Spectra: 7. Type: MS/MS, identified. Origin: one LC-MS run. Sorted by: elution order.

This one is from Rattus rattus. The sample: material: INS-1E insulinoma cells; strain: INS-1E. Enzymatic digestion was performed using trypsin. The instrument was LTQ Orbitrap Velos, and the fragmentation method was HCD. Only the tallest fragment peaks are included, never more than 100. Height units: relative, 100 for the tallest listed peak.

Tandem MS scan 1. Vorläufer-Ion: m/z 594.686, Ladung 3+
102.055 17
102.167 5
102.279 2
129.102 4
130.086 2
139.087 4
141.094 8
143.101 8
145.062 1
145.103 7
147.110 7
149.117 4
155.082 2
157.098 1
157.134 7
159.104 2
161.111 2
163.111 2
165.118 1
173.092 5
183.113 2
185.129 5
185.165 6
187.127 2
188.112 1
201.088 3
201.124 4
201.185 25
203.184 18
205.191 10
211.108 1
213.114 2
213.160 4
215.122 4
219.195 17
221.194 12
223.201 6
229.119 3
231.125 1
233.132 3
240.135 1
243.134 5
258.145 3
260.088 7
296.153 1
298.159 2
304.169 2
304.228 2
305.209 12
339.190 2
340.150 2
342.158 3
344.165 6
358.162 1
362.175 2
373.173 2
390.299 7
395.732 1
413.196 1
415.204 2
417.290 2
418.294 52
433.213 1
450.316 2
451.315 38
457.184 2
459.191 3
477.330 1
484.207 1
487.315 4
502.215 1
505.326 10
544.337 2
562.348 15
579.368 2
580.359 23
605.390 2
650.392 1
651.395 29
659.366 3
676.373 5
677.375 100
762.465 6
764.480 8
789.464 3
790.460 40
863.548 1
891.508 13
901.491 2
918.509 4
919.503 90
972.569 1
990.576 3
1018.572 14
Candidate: [+304.2054]-ISGDLEVLAEK[+304.2054]
How sure: 0.99
Calculated monoisotopic mass: 1781.0396 Da; Bond coverage: 10 of 10; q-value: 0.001; Precursor neutral mass: 1781.036 Da
Ions assigned: 102.055 [immonium E]; 145.062 [internal SG]; 157.134 [internal LA-CO]; 173.092 [internal AE-CO]; 185.129 [internal LA]; 185.165 [internal VL-CO]; 201.088 [internal AE]; 201.124 [internal DL-CO]; 213.160 [internal VL]; 229.119 [internal DL]; 243.134 [internal LE]; 260.088 [internal SGD]; 305.209 [intact tag]; 340.150 [internal DLE-H2O]; 358.162 [internal DLE]; 373.173 [internal SGDL]; 390.299 [a1]; 418.294 [b1]; 451.315 [y1]; 477.330 [a2]; 487.315 [b2-H2O]; 505.326 [b2]; 544.337 [b3-H2O]; 562.348 [b3]; 580.359 [y2]; 651.395 [y3]; 659.366 [b4-H2O]; 677.375 [b4]; 762.465 [a5]; 764.480 [y4]; 790.460 [b5]; 863.548 [y5]; 891.508 [a6]; 901.491 [b6-H2O]; 919.503 [b6]; 990.576 [a7]; 1018.572 [b7]

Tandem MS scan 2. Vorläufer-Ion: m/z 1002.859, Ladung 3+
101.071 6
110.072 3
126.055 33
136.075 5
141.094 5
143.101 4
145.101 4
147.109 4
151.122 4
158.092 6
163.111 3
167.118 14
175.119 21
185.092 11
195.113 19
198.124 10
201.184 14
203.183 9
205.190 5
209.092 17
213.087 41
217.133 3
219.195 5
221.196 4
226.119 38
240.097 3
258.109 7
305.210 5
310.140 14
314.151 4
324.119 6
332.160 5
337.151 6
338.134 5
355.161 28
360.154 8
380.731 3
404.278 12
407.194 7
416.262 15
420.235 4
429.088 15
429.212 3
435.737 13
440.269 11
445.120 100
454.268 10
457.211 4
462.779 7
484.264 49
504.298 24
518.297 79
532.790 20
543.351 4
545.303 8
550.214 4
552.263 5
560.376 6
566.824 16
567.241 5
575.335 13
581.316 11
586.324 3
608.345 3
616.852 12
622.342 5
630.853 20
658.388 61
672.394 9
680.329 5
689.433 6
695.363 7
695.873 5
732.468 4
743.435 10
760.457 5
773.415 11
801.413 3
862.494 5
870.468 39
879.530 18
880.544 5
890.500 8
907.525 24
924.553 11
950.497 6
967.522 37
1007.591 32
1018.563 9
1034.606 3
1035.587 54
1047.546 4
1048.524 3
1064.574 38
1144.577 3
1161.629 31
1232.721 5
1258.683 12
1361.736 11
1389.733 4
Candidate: [+304.2054]-VREAFQPQEPDFPPPPPDLEQLR
How sure: 0.99
Calculated monoisotopic mass: 3005.5554 Da; Bond coverage: 19 of 22; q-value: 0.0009; Precursor neutral mass: 3005.555 Da
Ions assigned: 101.071 [immonium Q]; 158.092 [y1-NH3]; 167.118 [internal PP-CO]; 175.119 [y1]; 185.092 [internal PD-CO]; 195.113 [internal PP]; 198.124 [internal QP-CO]; 213.087 [internal PD]; 226.119 [internal QP]; 240.097 [internal QE-H2O]; 258.109 [internal QE]; 305.210 [intact tag]; 310.140 [internal PPD]; 337.151 [internal PQE-H2O]; 355.161 [internal PQE]; 360.154 [internal PDF]; 380.731 [b4++]; 404.278 [b1]; 407.194 [internal PPPD]; 416.262 [y3]; 435.737 [y7++]; 454.268 [b5++]; 457.211 [internal PDFP]; 484.264 [y8++]; 518.297 [b6++]; 532.790 [y9++]; 543.351 [b2-NH3]; 545.303 [y4]; 552.263 [internal PPDLE]; 560.376 [b2]; 566.824 [b7++]; 567.241 [internal PQEPD]; 581.316 [y10++]; 622.342 [b8-NH3++]; 630.853 [b8++]; 658.388 [y5]; 672.394 [b3-NH3]; 680.329 [internal PPDLEQ]; 732.468 [a4]; 743.435 [b4-NH3]; 760.457 [b4]; 773.415 [y6]; 801.413 [b11++]; 870.468 [y7]; 879.530 [a5]; 880.544 [a5 isotope]; 890.500 [b5-NH3]; 907.525 [b5]; 950.497 [y8-NH3]; 967.522 [y8]; 1007.591 [a6]; 1018.563 [b6-NH3]; 1035.587 [b6]; 1047.546 [y9-NH3]; 1064.574 [y9]; 1161.629 [y10]; 1258.683 [y11]; 1361.736 [a9]; 1389.733 [b9]

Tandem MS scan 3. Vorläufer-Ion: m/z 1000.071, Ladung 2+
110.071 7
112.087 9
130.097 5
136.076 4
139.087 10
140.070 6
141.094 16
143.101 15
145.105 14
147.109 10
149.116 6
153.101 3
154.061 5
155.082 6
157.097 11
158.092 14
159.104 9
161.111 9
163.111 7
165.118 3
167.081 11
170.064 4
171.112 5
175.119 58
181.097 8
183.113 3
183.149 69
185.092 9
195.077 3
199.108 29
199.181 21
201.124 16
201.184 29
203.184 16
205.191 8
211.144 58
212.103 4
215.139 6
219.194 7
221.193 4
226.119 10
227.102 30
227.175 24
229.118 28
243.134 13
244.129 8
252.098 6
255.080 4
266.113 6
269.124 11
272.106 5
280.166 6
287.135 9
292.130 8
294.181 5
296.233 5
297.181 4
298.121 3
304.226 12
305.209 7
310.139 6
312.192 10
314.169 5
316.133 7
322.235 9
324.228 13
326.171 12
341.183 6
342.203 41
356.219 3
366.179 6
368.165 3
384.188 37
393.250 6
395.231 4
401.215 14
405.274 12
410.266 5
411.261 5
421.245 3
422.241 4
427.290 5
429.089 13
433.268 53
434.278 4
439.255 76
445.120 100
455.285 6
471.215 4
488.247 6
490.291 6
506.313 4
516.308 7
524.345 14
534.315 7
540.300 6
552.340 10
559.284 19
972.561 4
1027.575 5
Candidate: [+304.2054]-QTPLIDLLLEASPER
How sure: 0.99
Calculated monoisotopic mass: 1998.1304 Da; Bond coverage: 7 of 14; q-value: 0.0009; Precursor neutral mass: 1998.127 Da
Ions assigned: 112.087 [immonium R-NH3]; 158.092 [y1-NH3]; 175.119 [y1]; 287.135 [y2-NH3]; 305.209 [intact tag]; 384.188 [y3-NH3]; 401.215 [y3]; 405.274 [a1]; 433.268 [b1]; 434.278 [b1 isotope]; 471.215 [y4-NH3]; 488.247 [y4]; 506.313 [a2]; 516.308 [b2-H2O]; 534.315 [b2]; 559.284 [y5]; 972.561 [b6]; 1027.575 [y9]

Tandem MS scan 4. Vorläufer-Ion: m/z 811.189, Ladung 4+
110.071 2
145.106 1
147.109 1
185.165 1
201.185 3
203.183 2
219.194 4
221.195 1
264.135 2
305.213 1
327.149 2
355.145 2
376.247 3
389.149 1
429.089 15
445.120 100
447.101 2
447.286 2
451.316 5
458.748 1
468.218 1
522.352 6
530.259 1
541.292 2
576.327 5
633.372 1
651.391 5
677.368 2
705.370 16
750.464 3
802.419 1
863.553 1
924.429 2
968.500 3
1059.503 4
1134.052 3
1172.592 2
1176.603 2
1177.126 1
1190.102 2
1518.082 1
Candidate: [+304.2054]-AAEEPPC[+57.0215]IIAVLC[+57.0215]DLHDGLLVEAK[+304.2054]
How sure: 0.99
Calculated monoisotopic mass: 3240.7348 Da; Bond coverage: 12 of 23; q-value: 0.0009; Precursor neutral mass: 3240.727 Da
Ions assigned: 110.071 [immonium H]; 305.213 [intact tag]; 355.145 [internal PPC[+57.0215]]; 376.247 [b1]; 389.149 [internal LC[+57.0215]D]; 447.286 [b2]; 451.316 [y1]; 522.352 [y2]; 576.327 [b3]; 651.391 [y3]; 677.368 [a4]; 705.370 [b4]; 750.464 [y4]; 802.419 [b5]; 863.553 [y5]; 1059.503 [b7]; 1172.592 [b8]; 1190.102 [b19++]

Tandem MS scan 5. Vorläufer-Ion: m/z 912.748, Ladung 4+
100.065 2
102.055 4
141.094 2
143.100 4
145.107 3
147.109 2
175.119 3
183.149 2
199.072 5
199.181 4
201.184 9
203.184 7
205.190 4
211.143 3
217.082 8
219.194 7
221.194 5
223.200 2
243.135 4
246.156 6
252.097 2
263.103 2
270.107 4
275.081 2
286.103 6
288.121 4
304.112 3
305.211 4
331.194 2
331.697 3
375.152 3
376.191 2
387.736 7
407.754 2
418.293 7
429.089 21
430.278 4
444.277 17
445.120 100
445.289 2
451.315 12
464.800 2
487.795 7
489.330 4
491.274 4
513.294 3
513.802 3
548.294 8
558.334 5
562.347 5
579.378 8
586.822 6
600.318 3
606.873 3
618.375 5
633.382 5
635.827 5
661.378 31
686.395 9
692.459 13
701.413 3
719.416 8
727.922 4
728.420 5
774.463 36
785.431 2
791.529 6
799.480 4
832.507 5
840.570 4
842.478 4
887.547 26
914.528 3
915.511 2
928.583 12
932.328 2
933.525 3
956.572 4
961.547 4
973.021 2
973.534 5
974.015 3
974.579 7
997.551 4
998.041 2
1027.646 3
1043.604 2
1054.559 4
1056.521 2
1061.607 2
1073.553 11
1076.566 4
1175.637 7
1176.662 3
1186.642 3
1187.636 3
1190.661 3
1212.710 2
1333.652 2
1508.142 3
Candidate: [+304.2054]-GEGILISSEASELLDFIDNQGQVHVIQK[+304.2054]
How sure: 0.99
Calculated monoisotopic mass: 3646.9668 Da; Bond coverage: 19 of 27; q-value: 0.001; Precursor neutral mass: 3646.963 Da
Ions assigned: 102.055 [immonium E]; 270.107 [internal SEA-H2O]; 286.103 [internal SSE-H2O]; 288.121 [internal SEA]; 304.112 [internal SSE]; 305.211 [intact tag]; 375.152 [internal SSEA]; 376.191 [internal LDF]; 451.315 [y1]; 464.800 [y5++]; 491.274 [b2]; 548.294 [b3]; 562.347 [y2-NH3]; 579.378 [y2]; 606.873 [y8++]; 633.382 [a4]; 661.378 [b4]; 692.459 [y3]; 719.416 [y10-NH3++]; 727.922 [y10++]; 728.420 [y10++ isotope]; 774.463 [b5]; 785.431 [y11++]; 791.529 [y4]; 887.547 [b6]; 915.511 [y13++]; 928.583 [y5]; 956.572 [b7-H2O]; 973.021 [y14++]; 974.579 [b7]; 1027.646 [y6]; 1043.604 [b8-H2O]; 1061.607 [b8]; 1190.661 [b9]; 1212.710 [y8]

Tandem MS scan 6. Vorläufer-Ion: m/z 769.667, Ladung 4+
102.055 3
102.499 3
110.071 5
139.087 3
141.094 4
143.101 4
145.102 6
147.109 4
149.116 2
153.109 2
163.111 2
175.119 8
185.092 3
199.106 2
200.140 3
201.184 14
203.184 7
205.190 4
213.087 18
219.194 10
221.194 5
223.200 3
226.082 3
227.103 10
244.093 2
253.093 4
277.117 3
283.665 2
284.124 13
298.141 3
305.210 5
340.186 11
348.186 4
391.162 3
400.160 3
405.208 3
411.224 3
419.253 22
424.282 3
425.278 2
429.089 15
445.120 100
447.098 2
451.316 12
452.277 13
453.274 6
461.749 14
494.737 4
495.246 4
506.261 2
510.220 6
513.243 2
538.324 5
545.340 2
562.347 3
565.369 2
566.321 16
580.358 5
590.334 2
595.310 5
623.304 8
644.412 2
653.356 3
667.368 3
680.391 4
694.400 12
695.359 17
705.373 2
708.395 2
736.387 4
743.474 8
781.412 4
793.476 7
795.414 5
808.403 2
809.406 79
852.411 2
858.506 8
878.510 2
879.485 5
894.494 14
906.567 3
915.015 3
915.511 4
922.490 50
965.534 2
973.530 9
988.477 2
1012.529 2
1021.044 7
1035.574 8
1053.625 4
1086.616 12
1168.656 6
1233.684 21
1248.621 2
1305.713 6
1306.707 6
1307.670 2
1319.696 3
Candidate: [+304.2054]-NFENLIPDAPELIHDFLVNEK[+304.2054]
How sure: 0.99
Calculated monoisotopic mass: 3074.6538 Da; Bond coverage: 15 of 20; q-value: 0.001; Precursor neutral mass: 3074.639 Da
Ions assigned: 102.055 [immonium E]; 110.071 [immonium H]; 284.124 [internal PDA]; 298.141 [internal APE]; 305.210 [intact tag]; 340.186 [internal PEL]; 391.162 [internal FEN]; 400.160 [internal HDF]; 411.224 [internal APEL]; 419.253 [b1]; 451.316 [y1]; 453.274 [internal PELI]; 510.220 [internal PDAPE]; 513.243 [internal IHDF]; 538.324 [a2]; 562.347 [y2-H2O]; 566.321 [b2]; 580.358 [y2]; 590.334 [internal PELIH]; 623.304 [internal PDAPEL]; 653.356 [y8++]; 667.368 [a3]; 694.400 [y3]; 695.359 [b3]; 781.412 [a4]; 793.476 [y4]; 809.406 [b4]; 879.485 [y12++]; 894.494 [a5]; 915.015 [y13++]; 915.511 [y13++ isotope]; 922.490 [b5]; 1012.529 [y15-NH3++]; 1021.044 [y15++]; 1035.574 [b6]; 1053.625 [y6]; 1168.656 [y7]; 1305.713 [y8]; 1306.707 [y8 isotope]

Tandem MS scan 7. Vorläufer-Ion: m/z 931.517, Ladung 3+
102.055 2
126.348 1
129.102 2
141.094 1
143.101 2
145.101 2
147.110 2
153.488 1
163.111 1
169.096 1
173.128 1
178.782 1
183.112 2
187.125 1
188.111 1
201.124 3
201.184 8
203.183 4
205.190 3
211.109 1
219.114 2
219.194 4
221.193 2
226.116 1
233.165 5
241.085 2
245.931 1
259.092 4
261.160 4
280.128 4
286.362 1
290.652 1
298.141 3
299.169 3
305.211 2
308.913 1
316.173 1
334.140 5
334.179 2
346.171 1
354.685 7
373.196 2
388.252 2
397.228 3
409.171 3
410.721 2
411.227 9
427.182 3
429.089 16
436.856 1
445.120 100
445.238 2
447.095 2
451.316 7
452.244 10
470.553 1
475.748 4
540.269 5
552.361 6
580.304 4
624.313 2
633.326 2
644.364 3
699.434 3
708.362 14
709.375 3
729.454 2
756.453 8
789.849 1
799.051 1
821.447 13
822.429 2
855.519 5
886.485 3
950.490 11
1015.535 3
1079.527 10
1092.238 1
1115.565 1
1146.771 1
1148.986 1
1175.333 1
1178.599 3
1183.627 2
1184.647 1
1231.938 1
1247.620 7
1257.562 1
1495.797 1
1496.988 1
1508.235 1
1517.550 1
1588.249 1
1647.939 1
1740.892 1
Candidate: [+304.2054]-M[+15.9949]QQIEEVSILFADIVGFTK[+304.2054]
How sure: 0.99
Calculated monoisotopic mass: 2791.5291 Da; Bond coverage: 12 of 18; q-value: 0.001; Precursor neutral mass: 2791.529 Da
Ions assigned: 102.055 [immonium E]; 305.211 [intact tag]; 334.140 [internal FAD]; 451.316 [y1]; 452.244 [b1]; 552.361 [y2]; 580.304 [b2]; 644.364 [b3-CH4SO]; 699.434 [y3]; 708.362 [b3]; 709.375 [b3 isotope]; 756.453 [y4]; 821.447 [b4]; 855.519 [y5]; 886.485 [b5-CH4SO]; 950.490 [b5]; 1015.535 [b6-CH4SO]; 1079.527 [b6]; 1178.599 [b7]; 1247.620 [b8-H2O]